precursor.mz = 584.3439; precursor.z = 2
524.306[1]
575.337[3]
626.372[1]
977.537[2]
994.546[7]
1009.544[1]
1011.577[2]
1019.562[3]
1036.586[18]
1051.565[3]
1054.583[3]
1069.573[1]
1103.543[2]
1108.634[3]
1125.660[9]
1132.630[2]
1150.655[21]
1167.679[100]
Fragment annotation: b5 524.31 | p-H2O++ 575.34 | y5-H2O 626.37 | y9-NH3 994.55 | y9 1011.58 | b9-NH3 1019.56 | b9 1036.59 | p 1167.68
Ranked matches: {"RPGGRERARL": "90%"}
PTMs: none; Formula: C47H86N22O13; Monoisotopic mass: 1166.6745 Da; Precursor mass error: -1.0 ppm; Explained intensity: 74%; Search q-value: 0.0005; Source protein: Activator of basal transcription 1 (ABT1, Q9ULW3); Position in protein: 227-236; Organism: Homo sapiens

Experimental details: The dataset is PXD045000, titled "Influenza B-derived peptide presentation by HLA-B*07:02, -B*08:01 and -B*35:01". The sample was prepared from Homo sapiens. Sample conditions: strain: C1R.B*07:02; material: B-lymphoblastoid cells; genotype: transfected with HLA-B*07:02; treatment: uninfected; extract: HLA class I peptides immunopurified with W6/32 antibody; fraction: pool 7. The peptides went into the measurement without being digested by a protease. Acquired on Q Exactive.